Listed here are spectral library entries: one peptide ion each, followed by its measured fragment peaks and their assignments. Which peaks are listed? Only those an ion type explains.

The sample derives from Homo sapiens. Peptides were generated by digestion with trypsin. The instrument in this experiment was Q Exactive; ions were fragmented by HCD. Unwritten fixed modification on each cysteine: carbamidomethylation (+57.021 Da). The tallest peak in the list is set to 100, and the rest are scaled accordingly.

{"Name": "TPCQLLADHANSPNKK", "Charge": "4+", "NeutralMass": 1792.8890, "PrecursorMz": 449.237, "x": [129.103,130.087,133.045,147.115,486.309,487.196,505.760,541.282,597.830,600.286,687.389,758.417], "rel": [61,19,22,28,18,64,24,100,50,40,18,35], "ion": ["y1-H2O","y1-NH3","imm(C(cam))","y1","y4","b4","y9^2+","y10^2+","y11^2+","b5","y6","y7"]}
Match confidence: 0.99

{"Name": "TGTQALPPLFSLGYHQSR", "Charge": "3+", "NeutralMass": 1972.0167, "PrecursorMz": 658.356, "x": [136.078,159.079,175.120,183.150,211.146,212.105,230.116,260.129,301.153,441.213,459.224,527.276,547.789,554.292,572.298,652.848,690.343,692.854,701.378,747.368,860.449,947.489,1094.553,1304.686], "rel": [10,5,5,7,6,5,5,4,5,7,5,6,4,6,4,12,5,4,100,16,8,13,12,15], "ion": ["imm(Y)","b2","y1","internal LP-CO","internal LP","internal TQ-H2O","internal TQ","b3","internal TQA","b5-H2O","b5","y4","y9^2+","b6-H2O","b6","y11^2+","y5","y12-NH3^2+","y12^2+","y6","y7","y8","y9","y11"]}
Match confidence: 0.99

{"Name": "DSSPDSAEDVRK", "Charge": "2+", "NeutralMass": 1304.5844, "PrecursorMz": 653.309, "x": [129.104,147.115,175.074,185.057,203.068,213.090,272.090,402.284,402.716,499.756,508.760,517.319,543.269,552.279,595.800,615.229,646.350,717.387,804.435,919.450,1016.507,1103.527], "rel": [14,10,10,16,7,11,30,25,7,14,100,7,10,40,10,8,13,14,28,16,54,7], "ion": ["y1-H2O","y1","a2","b2-H2O","b2","internal PD","b3-H2O","y3","y7^2+","y9-H2O^2+","y9^2+","y4","y10-H2O^2+","y10^2+","y11^2+","internal PDSAED","y5","y6","y7","y8","y9","y10"]}
Match confidence: 0.99